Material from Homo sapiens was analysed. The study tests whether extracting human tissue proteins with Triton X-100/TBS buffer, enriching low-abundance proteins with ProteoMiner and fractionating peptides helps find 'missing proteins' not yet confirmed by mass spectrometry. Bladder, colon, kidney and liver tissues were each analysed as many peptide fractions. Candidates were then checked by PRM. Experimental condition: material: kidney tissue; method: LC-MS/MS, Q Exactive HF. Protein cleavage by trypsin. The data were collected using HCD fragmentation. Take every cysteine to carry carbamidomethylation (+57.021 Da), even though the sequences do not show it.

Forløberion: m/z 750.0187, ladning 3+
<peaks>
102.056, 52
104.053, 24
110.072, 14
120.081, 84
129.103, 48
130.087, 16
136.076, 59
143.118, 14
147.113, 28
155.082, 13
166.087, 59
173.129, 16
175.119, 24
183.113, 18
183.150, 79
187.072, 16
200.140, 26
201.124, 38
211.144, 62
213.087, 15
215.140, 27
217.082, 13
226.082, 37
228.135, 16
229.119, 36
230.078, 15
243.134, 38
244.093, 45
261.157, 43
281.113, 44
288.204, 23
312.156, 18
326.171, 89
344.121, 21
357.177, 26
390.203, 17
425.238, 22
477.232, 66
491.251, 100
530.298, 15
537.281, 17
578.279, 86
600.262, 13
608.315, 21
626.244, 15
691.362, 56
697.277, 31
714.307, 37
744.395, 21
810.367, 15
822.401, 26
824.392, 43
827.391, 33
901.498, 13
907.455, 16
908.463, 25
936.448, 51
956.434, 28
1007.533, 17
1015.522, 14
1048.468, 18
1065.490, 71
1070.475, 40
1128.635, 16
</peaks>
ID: NN[Deamidated]NIDAAIENIENMLTSENK
Posterior probability: 0.50
Next best: N[Deamidated]NNIDAAIENIENMLTSENK 0.45
The doubt is over which residue is modified.
From protein: Leucine-rich PPR motif-containing protein, mitochondrial (LRPPRC, P42704); Residues: 1190-1209; Species: Homo sapiens
Explained peaks (top candidate):
* 578.279 = y5
* 1065.490 = y9
* 477.232 = y4
* 691.362 = y6
* 102.056 = immonium E
* 936.448 = y8
* 129.103 = y1-H2O
* 261.157 = y2
* 1070.475 = b10
* 714.307 = b7
* 827.391 = b8
* 697.277 = b7-NH3
* 956.434 = b9
* 147.113 = y1
* 357.177 = int IEN
* 822.401 = y7
* 104.053 = immonium M
* 344.121 = b3
* 1048.468 = y9-NH3
* 390.203 = y3
* 130.087 = y1-NH3
* 810.367 = b8-NH3
* 230.078 = b2
* 626.244 = b6-NH3